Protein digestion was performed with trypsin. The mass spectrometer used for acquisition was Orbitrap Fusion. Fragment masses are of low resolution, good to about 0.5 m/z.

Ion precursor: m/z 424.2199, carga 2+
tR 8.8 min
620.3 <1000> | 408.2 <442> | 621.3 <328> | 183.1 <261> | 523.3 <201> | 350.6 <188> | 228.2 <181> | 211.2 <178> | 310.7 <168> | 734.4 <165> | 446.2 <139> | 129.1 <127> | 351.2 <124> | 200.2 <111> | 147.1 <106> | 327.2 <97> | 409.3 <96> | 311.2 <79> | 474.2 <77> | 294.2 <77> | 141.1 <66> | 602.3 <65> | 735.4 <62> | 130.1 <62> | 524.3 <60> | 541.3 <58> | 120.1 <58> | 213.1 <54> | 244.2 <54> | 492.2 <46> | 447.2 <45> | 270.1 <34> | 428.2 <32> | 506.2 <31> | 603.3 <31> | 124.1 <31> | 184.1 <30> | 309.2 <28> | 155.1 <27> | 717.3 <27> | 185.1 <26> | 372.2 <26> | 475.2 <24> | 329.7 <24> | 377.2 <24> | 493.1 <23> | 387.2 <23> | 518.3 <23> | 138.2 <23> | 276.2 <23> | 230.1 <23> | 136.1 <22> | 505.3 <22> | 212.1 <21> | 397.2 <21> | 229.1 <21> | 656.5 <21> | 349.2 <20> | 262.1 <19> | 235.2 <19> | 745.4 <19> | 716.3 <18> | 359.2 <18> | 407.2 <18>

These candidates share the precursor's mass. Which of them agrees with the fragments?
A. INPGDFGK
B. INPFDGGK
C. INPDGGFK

C
Matches (b and y ions) = 8 for A, 7 for B and 10 for C.

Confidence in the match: firm
Annotated peaks:
* 120.1 = imm(F)
* 129.1 = y1-H2O
* 147.1 = y1
* 200.2 = a2
* 211.2 = b2-NH3
* 228.2 = b2
* 276.2 = y2-H2O
* 294.2 = y2
* 310.7 = y6++
* 351.2 = y3
* 408.2 = y4
* 409.3 = y4 M+1
* 505.3 = y5-H2O
* 506.2 = y5-NH3
* 523.3 = y5
* 524.3 = y5 M+1
* 602.3 = y6-H2O
* 620.3 = y6
* 621.3 = y6 M+1
* 716.3 = y7-H2O
* 717.3 = y7-NH3
* 734.4 = y7
* 735.4 = y7 M+1